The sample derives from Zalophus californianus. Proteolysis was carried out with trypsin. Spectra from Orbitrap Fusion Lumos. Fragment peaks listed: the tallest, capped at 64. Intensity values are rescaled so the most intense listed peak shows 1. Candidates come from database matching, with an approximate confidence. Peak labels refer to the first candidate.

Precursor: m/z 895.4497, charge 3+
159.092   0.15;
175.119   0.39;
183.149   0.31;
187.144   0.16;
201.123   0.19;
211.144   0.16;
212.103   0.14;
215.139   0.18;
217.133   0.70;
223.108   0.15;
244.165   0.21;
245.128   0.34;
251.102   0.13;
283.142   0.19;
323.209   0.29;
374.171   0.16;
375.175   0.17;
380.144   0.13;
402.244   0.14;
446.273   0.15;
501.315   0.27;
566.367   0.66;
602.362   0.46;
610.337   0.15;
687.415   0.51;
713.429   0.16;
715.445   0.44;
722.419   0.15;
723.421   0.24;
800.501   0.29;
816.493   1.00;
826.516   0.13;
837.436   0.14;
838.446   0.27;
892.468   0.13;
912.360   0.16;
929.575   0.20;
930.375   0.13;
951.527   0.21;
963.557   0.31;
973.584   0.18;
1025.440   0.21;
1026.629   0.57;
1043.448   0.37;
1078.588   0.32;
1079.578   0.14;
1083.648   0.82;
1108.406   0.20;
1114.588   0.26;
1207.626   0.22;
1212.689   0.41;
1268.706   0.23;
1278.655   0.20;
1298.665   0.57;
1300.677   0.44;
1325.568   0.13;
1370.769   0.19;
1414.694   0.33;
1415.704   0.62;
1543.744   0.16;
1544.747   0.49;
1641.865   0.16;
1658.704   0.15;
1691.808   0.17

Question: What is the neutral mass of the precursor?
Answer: It comes to 2683.327 Da, via (m/z − 1.00728) × 3.

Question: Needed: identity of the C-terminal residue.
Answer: Arginine, i.e. R.

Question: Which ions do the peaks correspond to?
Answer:
- 175.119: y1 +R
- 501.315: y4 +IVN
- 602.362: y5 +T
- 715.445: y6 +I
- 816.493: y7 +T
- 929.575: y8 +I
- 1026.629: y9 +P
- 1083.648: y10 +G
- 1212.689: y11 +E
- 930.375: b8
- 1043.448: b9 +L
- 1325.568: b12 +PNA
- 1658.704: b15 +FEG
- 912.360: b8-H2O
- 1025.440: b9-H2O

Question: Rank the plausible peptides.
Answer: EDC(cam)TSVTHLPNAFEGPITITIVNR
Confidence in the match: confident, 98%

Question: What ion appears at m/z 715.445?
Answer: m/z 715.445 = y6; the last 6 residues (ITIVNR), charge 1+.

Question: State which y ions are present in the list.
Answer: y1, y4, y5, y6, y7, y8, y9, y10 and y11.